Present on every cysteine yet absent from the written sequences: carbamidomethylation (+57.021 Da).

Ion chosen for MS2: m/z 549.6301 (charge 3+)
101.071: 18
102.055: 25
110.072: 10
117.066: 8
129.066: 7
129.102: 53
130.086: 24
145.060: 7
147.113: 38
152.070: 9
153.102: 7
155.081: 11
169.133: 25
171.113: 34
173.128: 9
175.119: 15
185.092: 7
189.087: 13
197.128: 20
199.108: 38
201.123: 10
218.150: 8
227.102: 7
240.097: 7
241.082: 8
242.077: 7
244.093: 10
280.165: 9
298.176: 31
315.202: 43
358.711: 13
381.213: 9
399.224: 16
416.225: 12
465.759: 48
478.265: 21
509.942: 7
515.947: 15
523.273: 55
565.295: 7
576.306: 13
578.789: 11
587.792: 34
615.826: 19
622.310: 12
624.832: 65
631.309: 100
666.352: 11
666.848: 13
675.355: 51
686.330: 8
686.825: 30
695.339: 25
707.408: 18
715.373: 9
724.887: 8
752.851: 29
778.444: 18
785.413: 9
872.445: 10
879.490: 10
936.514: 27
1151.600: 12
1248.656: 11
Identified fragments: 147.113 is y1, 218.150 is y2, 315.202 is y3, 478.265 is y4, 707.408 is y6, 778.444 is y7, 879.490 is y8, 936.514 is y9, 1151.600 is y11, 576.306 is y11^2, 1248.656 is y12, 624.832 is y12^2, 675.355 is y13^2, 724.887 is y14^2, 515.947 is y15^3, 199.108 is b2, 298.176 is b3, 399.224 is b4, 666.848 is b13^2, 715.373 is b14^2, 129.102 is y1-H2O, 130.086 is y1-NH3, 201.123 is y2-NH3, 615.826 is y12-H2O^2, 666.352 is y13-H2O^2, 280.165 is b3-H2O, 381.213 is b4-H2O, 565.295 is b6-H2O, 171.113 is a2, 169.133 is int PV-CO, 185.092 is int PS, 197.128 is int PV, 101.071 is Imm-Q
Plausible peptides:
#1 TPVTPSQGTATKYPAK (0.99)
Modifications: none; Molecular formula: C73H119N19O24; Calculated monoisotopic mass: 1645.8675 Da; Protein: Serine/threonine-protein kinase 33 (STK33, Q9BYT3); Protein's organism: Homo sapiens; Order not shown by the fragments: S6-Q7, T11-K12

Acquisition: In terms of species, the sample is from Homo sapiens. Experimental condition: material: right atrium biopsy; clinical group: mitral valve regurgitation; fraction: 5. Digest: trypsin. MS/MS on Q Exactive, fragmentation by HCD.